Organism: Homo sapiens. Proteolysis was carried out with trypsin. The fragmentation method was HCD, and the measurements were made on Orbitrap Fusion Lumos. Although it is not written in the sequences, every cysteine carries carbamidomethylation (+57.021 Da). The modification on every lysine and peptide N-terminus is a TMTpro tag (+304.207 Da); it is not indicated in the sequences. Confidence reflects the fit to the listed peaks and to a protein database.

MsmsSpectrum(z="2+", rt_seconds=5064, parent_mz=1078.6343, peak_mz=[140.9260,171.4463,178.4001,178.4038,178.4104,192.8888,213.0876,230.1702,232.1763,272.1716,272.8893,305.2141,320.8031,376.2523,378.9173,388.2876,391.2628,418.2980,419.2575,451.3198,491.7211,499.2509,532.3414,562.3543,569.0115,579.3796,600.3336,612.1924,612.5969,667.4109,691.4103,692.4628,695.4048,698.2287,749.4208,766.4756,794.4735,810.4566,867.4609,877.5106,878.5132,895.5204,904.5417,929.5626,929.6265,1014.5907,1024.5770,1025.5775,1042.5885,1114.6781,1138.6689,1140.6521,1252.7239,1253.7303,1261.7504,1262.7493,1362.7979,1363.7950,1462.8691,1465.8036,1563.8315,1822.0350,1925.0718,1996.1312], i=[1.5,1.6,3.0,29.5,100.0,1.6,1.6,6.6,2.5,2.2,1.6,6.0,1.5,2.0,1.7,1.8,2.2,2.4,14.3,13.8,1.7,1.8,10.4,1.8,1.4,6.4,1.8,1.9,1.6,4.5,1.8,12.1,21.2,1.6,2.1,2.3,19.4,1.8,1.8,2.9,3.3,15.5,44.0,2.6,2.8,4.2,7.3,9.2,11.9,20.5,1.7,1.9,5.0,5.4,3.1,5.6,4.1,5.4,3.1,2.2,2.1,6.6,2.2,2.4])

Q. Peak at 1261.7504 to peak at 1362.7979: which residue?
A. The gap comes to 101.0475. The residue that fits is threonine (T), residue mass 101.0477.

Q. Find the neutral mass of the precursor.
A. M = (m/z − 1.00728) × 2 = 2155.254 Da.

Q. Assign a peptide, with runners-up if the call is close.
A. NLYVTFPIPDLQK 0.99

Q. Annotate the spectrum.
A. 904.5417 [y5], 695.4048 [b3], 1114.6781 [y7], 794.4735 [b4], 895.5204 [b5], 419.2575 [b1], 451.3198 [y1], 692.4628 [y3], 1042.5885 [b6], 532.3414 [b2], 1025.5775 [b6-18 iso1], 1024.5770 [b6-18], 579.3796 [y2], 305.2141 [intact tag], 1253.7303 [b8 iso1], 1363.7950 [y9 iso1], 1252.7239 [b8], 667.4109 [a3], 1014.5907 [a6], 1362.7979 [y9], 878.5132 [b5-18 iso1], 1261.7504 [y8], 877.5106 [b5-18], 766.4756 [a4], 391.2628 [a1], 562.3543 [y2-17], 213.0876 [internal PD]